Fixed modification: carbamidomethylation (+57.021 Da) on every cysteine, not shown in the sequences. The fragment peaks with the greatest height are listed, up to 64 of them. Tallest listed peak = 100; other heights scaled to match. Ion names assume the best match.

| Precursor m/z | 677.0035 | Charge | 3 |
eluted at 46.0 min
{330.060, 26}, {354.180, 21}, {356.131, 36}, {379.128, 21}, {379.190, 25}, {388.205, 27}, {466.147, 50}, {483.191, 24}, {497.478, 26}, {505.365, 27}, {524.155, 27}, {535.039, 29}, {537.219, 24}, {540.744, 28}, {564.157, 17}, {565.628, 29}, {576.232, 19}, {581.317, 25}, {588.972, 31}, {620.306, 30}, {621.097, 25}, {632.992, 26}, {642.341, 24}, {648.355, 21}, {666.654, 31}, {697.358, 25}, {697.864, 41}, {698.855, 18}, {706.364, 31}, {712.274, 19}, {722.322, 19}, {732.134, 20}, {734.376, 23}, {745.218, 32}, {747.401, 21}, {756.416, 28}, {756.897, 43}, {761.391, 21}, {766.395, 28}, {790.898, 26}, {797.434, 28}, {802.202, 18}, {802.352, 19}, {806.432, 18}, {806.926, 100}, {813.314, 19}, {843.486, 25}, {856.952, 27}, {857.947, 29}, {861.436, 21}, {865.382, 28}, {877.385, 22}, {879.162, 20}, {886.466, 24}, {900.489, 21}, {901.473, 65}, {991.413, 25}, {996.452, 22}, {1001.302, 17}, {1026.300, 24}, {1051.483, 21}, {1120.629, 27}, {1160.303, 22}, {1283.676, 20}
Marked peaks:
379.19 y3
642.34 y11++
697.36 y12-H2O++
697.86 y12-NH3++
706.36 y12++
747.40 y13-NH3++
766.40 y6
797.43 y14-H2O++
806.43 y14++
856.95 y15++
1120.63 y10
1283.68 y11
Peptide call: DNSTTVQYAGLLHHLTMK - likely, 70%
Precursor neutral mass: 2027.989 Da

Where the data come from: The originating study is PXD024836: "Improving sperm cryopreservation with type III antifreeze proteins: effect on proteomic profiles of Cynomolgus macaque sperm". Cleavage enzyme: trypsin. Acquired on timsTOF Pro.